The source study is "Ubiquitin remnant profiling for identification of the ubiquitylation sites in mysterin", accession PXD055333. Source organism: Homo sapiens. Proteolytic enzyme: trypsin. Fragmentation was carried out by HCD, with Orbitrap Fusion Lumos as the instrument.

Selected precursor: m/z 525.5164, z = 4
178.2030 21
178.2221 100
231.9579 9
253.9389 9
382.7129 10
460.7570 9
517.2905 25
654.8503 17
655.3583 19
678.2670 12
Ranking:
  C(cam)QFANGIFQLWFHFKR: 90%
Chemical formula: C101H139N27O21S
Monoisotopic mass: 2098.0360 Da
Bonds covered: 4 of 15
Protein's organism: Homo sapiens
Order taken from the database: C1-G6, F8-Q9, W11-R16
Marked peaks: 460.7570 [y6^2+], 517.2905 [y7^2+], 654.8503 [y9^2+], 678.2670 [b6]